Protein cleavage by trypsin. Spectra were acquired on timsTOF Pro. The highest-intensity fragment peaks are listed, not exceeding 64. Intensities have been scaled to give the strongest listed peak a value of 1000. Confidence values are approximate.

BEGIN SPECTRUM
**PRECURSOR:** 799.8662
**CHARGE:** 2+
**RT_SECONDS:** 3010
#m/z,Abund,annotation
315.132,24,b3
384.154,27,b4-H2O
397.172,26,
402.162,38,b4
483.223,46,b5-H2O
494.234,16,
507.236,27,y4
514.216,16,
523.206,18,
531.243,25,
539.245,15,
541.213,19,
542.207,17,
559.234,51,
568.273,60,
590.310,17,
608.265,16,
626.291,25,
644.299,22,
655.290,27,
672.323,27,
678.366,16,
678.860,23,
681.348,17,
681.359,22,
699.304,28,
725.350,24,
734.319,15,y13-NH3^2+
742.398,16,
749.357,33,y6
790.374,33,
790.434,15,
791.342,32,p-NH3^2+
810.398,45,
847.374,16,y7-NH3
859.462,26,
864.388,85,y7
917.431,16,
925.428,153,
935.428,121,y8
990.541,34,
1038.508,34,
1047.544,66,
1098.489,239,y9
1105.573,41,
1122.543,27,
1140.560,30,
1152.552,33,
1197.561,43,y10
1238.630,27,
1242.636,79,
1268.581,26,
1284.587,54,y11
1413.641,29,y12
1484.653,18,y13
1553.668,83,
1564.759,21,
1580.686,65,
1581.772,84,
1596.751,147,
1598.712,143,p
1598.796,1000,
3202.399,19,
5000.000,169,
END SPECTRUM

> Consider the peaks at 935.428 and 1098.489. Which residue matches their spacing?
Measured gap 163.061 versus residue mass 163.063: a match to tyrosine (Y).

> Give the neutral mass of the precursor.
It is 1597.718 Da, since (m/z − 1.00728) × 2 gives that value.

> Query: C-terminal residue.
R = arginine.

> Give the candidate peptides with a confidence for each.
NAESVYADELNSMR (confidence 99%)
Likely interfering peptide: DQLHDSLSLNTLDK/2 at m/z 799.91, with b4 494.23, y7 790.43, y9 990.54, y10 1105.57, y11 1242.64